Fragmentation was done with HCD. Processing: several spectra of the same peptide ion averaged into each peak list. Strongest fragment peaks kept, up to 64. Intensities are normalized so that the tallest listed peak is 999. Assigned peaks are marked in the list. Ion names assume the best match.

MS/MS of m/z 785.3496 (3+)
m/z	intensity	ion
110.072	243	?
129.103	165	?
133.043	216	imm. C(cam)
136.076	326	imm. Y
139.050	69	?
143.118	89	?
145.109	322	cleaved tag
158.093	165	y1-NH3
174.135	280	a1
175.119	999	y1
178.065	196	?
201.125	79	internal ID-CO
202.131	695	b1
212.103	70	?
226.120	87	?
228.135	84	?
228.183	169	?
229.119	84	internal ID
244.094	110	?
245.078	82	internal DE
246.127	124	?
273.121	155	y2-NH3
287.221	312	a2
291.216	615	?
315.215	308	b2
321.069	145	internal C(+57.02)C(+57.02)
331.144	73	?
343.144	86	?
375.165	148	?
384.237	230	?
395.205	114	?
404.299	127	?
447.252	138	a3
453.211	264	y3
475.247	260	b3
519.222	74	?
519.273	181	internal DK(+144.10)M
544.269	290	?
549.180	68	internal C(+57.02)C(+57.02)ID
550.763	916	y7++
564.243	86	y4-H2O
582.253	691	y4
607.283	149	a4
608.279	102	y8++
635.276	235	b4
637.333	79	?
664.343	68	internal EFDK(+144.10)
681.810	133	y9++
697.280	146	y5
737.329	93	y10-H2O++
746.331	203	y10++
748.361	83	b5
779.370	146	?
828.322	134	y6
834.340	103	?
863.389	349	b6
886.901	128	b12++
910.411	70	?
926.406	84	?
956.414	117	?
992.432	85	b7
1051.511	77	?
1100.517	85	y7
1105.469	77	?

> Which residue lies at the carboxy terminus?
Arginine, symbol R.

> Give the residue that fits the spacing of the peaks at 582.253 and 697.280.
The match is aspartate (D): gap 115.027, residue mass 115.027.

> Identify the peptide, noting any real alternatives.
(+144.10)-GIC(+57.02)C(+57.02)IDEFDK(+144.10)MDEYDR
Probability: 99%

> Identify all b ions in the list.
b1, b2, b3, b4, b5, b6, b7 and b12.

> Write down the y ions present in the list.
y1, y3, y4, y5, y6, y7, y8, y9 and y10.

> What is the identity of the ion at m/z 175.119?
Assignment for m/z 175.119: y1, i.e. the last residue (R), charge 1+.